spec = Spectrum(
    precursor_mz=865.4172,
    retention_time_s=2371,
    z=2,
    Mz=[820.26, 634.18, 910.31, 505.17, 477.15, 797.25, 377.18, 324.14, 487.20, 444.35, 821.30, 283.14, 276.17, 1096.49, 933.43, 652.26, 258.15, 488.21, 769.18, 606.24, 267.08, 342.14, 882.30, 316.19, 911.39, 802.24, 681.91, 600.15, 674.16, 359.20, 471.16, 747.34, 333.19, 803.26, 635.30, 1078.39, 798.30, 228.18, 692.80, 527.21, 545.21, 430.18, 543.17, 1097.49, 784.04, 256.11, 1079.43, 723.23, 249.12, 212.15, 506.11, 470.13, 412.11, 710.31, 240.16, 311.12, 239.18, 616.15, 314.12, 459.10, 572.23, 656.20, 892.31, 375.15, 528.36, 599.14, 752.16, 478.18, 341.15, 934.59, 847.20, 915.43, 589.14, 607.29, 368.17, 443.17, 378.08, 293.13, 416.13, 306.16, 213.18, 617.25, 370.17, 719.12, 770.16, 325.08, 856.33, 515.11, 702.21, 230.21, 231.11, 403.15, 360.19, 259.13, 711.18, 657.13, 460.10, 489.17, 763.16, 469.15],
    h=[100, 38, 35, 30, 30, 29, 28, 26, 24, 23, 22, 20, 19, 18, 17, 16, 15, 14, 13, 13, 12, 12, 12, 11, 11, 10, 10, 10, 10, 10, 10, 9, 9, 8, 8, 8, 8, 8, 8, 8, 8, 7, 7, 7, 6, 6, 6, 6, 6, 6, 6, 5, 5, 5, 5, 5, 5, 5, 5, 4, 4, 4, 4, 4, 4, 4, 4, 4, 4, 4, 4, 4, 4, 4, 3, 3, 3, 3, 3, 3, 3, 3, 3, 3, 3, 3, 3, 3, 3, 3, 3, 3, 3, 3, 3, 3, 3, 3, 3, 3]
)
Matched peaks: y2+ (276.17) | y3+ (377.18) | y5+ (652.26) | y6+ (723.23) | y7+ (820.26) | y8+ (933.43) | y9+ (1096.49) | y11++ (681.91) | b2+ (311.12) | b3+ (368.17) | b5+ (634.18) | b6+ (797.25) | b7+ (910.31) | b9+ (1078.39) | y2-H2O+ (258.15) | y3-H2O+ (359.20) | y8-H2O+ (915.43) | b2-H2O+ (293.13) | b5-H2O+ (616.15) | b7-H2O+ (892.31) | a2+ (283.14) | a4+ (477.15) | a5+ (606.24) | a6+ (769.18) | a7+ (882.30) | y4-H2O+ or b4-H2O+ (487.20) | y4+ or b4+ (505.17) | y3+ 13C (378.08) | b5+ 13C (635.30) | b6+ 13C (798.30) | y7+ 13C (821.30) | b7+ 13C (911.39) | y8+ 13C (934.59) | y9+ 13C (1097.49)
Match: YFGHEYIPAFQTEK [near certain]
Elemental formula: C83H112N18O23 | Mass error: +2.9 ppm | Bond coverage: 9 of 13 | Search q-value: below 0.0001 | Organism: Bacillus subtilis

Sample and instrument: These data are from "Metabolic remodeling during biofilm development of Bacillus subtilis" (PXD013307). Material from Bacillus subtilis subsp. subtilis NCIB 3610 = ATCC 6051 = DSM 10 was analysed. Conditions of this sample: strain: NCIB 3610; material: pellicle biofilm cells; time: 32 h. Digested with trypsin. The method of fragmentation was HCD. The fragment scans are low resolution (about ±0.5 m/z).